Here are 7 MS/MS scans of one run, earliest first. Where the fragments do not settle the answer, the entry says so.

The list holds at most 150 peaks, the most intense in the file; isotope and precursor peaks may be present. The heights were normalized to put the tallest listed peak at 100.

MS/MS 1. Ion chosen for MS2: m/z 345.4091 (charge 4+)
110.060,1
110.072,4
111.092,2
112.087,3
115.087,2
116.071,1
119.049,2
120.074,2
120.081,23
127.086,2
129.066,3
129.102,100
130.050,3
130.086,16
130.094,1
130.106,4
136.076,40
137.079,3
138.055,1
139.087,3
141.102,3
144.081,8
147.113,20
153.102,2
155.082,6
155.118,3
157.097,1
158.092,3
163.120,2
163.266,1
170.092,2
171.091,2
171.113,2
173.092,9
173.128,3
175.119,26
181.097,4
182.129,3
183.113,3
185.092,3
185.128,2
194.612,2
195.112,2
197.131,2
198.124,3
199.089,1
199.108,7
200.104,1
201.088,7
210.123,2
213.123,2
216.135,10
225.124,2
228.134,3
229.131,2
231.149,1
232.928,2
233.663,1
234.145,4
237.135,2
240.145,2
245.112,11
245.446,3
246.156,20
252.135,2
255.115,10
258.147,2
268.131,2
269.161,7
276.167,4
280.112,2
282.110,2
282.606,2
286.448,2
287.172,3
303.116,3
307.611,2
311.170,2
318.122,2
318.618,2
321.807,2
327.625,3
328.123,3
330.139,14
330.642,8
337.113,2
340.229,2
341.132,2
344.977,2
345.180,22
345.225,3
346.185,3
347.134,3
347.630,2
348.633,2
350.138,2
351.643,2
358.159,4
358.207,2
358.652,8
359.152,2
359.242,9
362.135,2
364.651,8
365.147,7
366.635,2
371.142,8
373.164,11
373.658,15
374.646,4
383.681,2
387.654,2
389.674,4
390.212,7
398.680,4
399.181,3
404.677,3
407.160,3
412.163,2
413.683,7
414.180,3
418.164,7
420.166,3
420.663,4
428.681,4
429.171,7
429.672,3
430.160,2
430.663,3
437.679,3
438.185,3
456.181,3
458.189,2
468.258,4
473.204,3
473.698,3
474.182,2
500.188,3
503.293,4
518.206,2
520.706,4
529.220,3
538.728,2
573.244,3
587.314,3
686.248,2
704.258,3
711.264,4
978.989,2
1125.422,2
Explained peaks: 147.113 y1 | 234.145 y2 | 216.135 b2 | 287.172 b3 | 327.625 b6^2+ | 371.142 b7^2+ | 573.244 b10^2+ | 129.102 y1-H2O | 130.086 y1-NH3 | 173.092 y3-NH3^2+ | 311.170 y5-NH3^2+ | 198.124 b2-H2O | 199.108 b2-NH3 | 269.161 b3-H2O | 318.618 b6-H2O^2+ | 362.135 b7-H2O^2+ | 136.076 Y immonium | 137.079 Y immonium M+1
Rank 1: SKAEAESLYQSK + a calcium ion in place of two protons (+37.947 Da) (site open), probability 0.90

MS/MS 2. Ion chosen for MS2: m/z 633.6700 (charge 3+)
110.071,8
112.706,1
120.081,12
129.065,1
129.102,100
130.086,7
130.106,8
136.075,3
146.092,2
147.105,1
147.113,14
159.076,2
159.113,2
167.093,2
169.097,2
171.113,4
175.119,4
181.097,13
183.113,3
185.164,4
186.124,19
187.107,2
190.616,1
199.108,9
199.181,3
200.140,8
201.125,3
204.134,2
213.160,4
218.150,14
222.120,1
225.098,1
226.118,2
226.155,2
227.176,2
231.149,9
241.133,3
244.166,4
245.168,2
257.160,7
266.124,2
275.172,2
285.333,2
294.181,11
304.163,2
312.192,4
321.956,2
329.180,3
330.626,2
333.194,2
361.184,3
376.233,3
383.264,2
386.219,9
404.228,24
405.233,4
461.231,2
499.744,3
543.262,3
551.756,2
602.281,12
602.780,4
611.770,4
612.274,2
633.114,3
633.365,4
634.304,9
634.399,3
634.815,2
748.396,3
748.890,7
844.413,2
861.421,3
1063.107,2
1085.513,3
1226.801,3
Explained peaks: 147.113 y1 | 218.150 y2 | 861.421 y7 | 499.744 y8^2+ | 1085.513 y9 | 543.262 y9^2+ | 748.396 y13^2+ | 129.065 b2 | 257.160 b3 | 404.228 b4 | 129.102 y1-H2O | 130.086 y1-NH3 | 200.140 y2-H2O | 201.125 y2-NH3 | 329.180 y3-H2O | 844.413 y7-NH3 | 120.081 b3-H2O^2+ | 386.219 b4-H2O | 376.233 a4 | 294.181 internal PTL-H2O | 312.192 internal PTL | 333.194 internal GKF | 110.071 H immonium | 130.106 y1-H2O M+1 | 405.233 b4 M+1
Rank 1: AGKFPTLVSHQE[+57.0215]SLEAK, probability 0.55 or AGKFPTLVSHQESLE[+57.0215]AK, probability 0.10 or AGKFPTLVSH[+57.0215]QESLEAK, probability 0.05
Same sequence; the site is what is uncertain.

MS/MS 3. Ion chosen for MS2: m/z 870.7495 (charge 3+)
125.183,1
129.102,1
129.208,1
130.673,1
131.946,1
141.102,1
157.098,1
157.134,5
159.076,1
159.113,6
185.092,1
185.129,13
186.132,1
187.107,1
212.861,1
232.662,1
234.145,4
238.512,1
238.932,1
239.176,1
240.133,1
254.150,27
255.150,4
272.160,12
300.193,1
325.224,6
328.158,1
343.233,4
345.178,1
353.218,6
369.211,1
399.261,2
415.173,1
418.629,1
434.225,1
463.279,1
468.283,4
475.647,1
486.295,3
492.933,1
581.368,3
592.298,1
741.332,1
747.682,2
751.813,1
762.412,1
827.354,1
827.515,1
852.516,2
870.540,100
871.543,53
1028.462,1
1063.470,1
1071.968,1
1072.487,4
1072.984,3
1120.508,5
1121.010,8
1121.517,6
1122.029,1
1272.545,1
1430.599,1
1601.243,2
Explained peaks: -
Rank 1: no peptide assigned

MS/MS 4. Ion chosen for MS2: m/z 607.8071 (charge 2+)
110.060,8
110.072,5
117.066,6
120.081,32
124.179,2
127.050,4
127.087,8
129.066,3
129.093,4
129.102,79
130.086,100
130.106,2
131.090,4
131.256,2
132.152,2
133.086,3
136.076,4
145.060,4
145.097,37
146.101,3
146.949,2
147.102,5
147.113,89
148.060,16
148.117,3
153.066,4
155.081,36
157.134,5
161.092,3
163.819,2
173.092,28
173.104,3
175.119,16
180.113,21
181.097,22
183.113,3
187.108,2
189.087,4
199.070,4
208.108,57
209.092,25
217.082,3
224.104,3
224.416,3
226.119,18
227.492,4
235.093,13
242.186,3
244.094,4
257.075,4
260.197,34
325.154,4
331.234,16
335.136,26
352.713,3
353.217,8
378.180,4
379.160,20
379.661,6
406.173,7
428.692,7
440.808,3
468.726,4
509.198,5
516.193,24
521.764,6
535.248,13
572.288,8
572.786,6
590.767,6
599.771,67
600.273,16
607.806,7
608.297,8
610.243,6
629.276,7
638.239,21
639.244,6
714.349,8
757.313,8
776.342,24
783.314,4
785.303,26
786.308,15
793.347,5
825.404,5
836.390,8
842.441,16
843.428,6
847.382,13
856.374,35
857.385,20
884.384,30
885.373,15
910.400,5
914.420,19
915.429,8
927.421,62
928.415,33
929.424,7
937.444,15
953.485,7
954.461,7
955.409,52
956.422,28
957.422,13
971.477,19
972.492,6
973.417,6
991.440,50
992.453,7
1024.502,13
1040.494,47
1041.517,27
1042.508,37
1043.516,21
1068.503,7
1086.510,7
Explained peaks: 147.113 y1 | 260.197 y2 | 331.234 y3 | 971.477 y8 | 1042.508 y9 | 521.764 y9^2+ | 572.288 y10^2+ | 173.092 b2 | 509.198 b5 | 638.239 b6 | 785.303 b7 | 884.384 b8 | 955.409 b9 | 1068.503 b10 | 129.102 y1-H2O | 130.086 y1-NH3 | 242.186 y2-H2O | 953.485 y8-H2O | 954.461 y8-NH3 | 1024.502 y9-H2O | 155.081 b2-H2O | 226.119 b3-H2O | 145.097 a2 | 610.243 a6 | 757.313 a7 | 927.421 a9 | 607.806 p^2+ | 120.081 F immonium | 130.106 y1-H2O M+1 | 131.090 y1-NH3 M+1 | 146.101 a2 M+1 | 148.117 y1 M+1 | 572.786 y10^2+ M+1 | 639.244 b6 M+1 | 786.308 b7 M+1 | 1043.516 y9 M+1
Rank 1: ATAENEFVALK plus a sodium ion in place of a proton (+21.982 Da), site not determined, probability 0.90

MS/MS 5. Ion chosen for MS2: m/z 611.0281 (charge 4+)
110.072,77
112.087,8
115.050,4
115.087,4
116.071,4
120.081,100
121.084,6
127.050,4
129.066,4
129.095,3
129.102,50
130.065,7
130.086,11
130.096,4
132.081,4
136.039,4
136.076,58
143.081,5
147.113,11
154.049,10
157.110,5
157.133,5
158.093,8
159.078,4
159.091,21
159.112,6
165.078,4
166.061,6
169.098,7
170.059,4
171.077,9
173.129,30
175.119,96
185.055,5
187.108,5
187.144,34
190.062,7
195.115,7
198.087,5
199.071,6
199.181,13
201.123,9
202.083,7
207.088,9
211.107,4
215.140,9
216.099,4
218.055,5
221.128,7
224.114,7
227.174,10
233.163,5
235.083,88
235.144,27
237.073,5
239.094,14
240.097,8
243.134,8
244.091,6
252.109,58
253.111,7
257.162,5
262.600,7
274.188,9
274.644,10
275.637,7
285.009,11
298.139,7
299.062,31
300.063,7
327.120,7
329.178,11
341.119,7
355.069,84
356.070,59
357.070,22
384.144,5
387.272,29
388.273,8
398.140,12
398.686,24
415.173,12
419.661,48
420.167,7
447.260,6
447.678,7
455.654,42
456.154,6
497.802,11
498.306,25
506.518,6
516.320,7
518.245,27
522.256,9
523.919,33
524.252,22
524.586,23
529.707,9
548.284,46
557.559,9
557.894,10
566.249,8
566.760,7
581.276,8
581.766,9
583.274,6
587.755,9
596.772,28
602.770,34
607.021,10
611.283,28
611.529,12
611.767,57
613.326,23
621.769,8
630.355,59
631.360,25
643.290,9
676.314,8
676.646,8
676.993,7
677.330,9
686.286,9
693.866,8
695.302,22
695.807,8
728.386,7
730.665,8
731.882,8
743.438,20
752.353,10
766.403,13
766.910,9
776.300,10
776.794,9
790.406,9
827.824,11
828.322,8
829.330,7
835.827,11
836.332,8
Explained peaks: 175.119 y1 | 274.188 y2 | 387.272 y3 | 516.320 y4 | 630.355 y5 | 743.438 y6 | 766.403 y13^2+ | 643.290 y17^3+ | 676.314 y18^3+ | 730.665 y19^3+ | 252.109 b2 | 415.173 b3 | 341.119 b5^2+ | 398.140 b7^2+ | 455.654 b8^2+ | 776.300 b14^2+ | 157.110 y1-H2O | 158.093 y1-NH3 | 257.162 y2-NH3 | 498.306 y4-H2O | 613.326 y5-NH3 | 693.866 y11-NH3^2+ | 235.083 b2-NH3 | 224.114 a2 | 115.050 internal GG | 129.066 internal AG | 215.140 internal EL-CO | 216.099 internal EN-CO | 243.134 internal EL | 244.091 internal EN | 110.072 H immonium | 112.087 R-NH3 immonium | 120.081 F immonium | 136.076 Y immonium | 121.084 F immonium M+1 | 253.111 b2 M+1 | 388.273 y3 M+1 | 456.154 b8^2+ M+1 | 631.360 y5 M+1 | 676.646 y18^3+ M+1 | 766.910 y13^2+ M+1
Rank 1: NHYVEGGDAGNRENFINELVR and a calcium ion in place of two protons (+37.947 Da), position not fixed by the fragments, probability 0.90

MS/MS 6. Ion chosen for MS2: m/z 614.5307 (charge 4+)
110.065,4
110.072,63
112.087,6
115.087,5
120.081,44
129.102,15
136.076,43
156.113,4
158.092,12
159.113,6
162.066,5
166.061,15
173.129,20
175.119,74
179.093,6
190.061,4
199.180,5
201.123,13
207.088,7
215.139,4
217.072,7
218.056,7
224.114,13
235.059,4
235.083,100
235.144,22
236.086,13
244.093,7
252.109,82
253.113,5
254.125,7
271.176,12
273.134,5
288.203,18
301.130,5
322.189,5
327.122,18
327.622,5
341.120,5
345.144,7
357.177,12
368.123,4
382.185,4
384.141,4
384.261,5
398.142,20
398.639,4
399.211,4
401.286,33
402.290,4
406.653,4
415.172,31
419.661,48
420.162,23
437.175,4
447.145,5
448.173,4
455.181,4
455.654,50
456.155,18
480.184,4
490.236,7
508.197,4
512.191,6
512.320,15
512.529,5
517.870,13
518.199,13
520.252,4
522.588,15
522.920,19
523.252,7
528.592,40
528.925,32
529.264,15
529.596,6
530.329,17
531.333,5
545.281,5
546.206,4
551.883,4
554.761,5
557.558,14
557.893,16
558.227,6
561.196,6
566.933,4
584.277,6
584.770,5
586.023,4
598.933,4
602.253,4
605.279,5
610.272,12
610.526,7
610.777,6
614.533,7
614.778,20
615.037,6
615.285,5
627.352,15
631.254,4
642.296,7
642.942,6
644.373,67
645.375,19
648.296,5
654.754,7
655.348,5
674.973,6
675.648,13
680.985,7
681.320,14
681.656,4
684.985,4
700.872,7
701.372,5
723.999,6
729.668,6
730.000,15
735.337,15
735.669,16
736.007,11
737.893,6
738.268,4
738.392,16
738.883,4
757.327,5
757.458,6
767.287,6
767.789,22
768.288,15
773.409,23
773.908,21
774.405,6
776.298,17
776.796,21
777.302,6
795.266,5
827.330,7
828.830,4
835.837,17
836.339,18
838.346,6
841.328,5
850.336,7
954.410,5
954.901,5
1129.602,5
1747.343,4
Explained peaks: 175.119 y1 | 288.203 y2 | 401.286 y3 | 530.329 y4 | 644.373 y5 | 757.458 y6 | 737.893 y12^2+ | 773.409 y13^2+ | 680.985 y18^3+ | 735.337 y19^3+ | 586.023 y20^4+ | 252.109 b2 | 415.172 b3 | 341.120 b5^2+ | 795.266 b7 | 398.142 b7^2+ | 455.654 b8^2+ | 654.754 b12^2+ | 776.298 b14^2+ | 517.870 b14^3+ | 158.092 y1-NH3 | 271.176 y2-NH3 | 384.261 y3-NH3 | 512.320 y4-H2O | 627.352 y5-NH3 | 1129.602 y9-H2O | 700.872 y11-NH3^2+ | 235.083 b2-NH3 | 447.145 b8-NH3^2+ | 767.287 b14-H2O^2+ | 767.789 b14-NH3^2+ | 224.114 a2 | 610.272 p-NH3^4+ | 614.533 p^4+ | 244.093 internal EN | 273.134 internal HY-CO | 301.130 internal HY | 357.177 internal INE | 399.211 internal AGNR | 110.072 H immonium | 112.087 R-NH3 immonium | 120.081 F immonium | 136.076 Y immonium | 236.086 b2-NH3 M+1 | 253.113 b2 M+1 | 402.290 y3 M+1 | 456.155 b8^2+ M+1 | 518.199 b14^3+ M+1 | 531.333 y4 M+1 | 610.526 p-NH3^4+ M+1 | 610.777 p-NH3^4+ M+2 | 645.375 y5 M+1 | 681.320 y18^3+ M+1 | 681.656 y18^3+ M+2 | 701.372 y11-NH3^2+ M+1 | 735.669 y19^3+ M+1 | 736.007 y19^3+ M+2 | 768.288 b14-NH3^2+ M+1 | 773.908 y13^2+ M+1 | 774.405 y13^2+ M+2 | 776.796 b14^2+ M+1 | 777.302 b14^2+ M+2
Rank 1: NHYVEGGDAGNRENFINELIR, carrying a calcium ion in place of two protons (+37.947 Da) at an undetermined site, probability 0.90

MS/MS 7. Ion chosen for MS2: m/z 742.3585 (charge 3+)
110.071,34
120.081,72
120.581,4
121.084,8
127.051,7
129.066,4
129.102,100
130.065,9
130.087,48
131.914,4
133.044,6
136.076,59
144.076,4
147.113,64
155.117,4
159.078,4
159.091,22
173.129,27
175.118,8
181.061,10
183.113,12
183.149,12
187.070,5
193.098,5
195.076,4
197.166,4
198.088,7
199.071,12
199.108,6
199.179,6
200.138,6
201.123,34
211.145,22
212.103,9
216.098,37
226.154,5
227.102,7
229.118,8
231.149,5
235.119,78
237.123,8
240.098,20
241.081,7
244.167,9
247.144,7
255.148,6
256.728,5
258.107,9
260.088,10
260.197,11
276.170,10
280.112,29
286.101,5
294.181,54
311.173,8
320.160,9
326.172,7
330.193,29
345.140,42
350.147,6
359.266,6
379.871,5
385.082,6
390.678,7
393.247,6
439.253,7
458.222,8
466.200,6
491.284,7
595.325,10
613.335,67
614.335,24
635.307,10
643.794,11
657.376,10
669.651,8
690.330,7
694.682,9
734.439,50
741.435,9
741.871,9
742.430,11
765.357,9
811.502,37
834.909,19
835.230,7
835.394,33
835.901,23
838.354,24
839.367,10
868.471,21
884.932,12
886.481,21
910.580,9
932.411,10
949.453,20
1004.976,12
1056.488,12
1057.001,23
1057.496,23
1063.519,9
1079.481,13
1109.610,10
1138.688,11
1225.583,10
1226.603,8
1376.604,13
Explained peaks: 147.113 y1 | 294.181 y2 | 393.247 y3 | 613.335 y5 | 834.909 y15^2+ | 1056.488 y19^2+ | 201.123 b2 | 458.222 b4 | 838.354 b8 | 1079.481 b11 | 835.394 b16^2+ | 129.102 y1-H2O | 130.087 y1-NH3 | 276.170 y2-H2O | 183.113 b2-H2O | 311.173 b3-H2O | 173.129 a2 | 320.160 internal GYV | 345.140 internal SQE | 120.081 F immonium | 136.076 Y immonium | 121.084 F immonium M+1 | 614.335 y5 M+1 | 835.901 b16^2+ M+1
Rank 1: ISQEVSGDALGEEFKGYVFK with a sodium ion in place of a proton (+21.982 Da); the site is not settled, probability 0.45 or LSQEVSGDALGEEFKGYVFK and a sodium ion in place of a proton (+21.982 Da), position not fixed by the fragments, probability 0.45
Mass alone cannot separate the I and L versions.

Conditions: The sample under study is from Arabidopsis thaliana. Protease for the digest: trypsin. Dissociation method: HCD.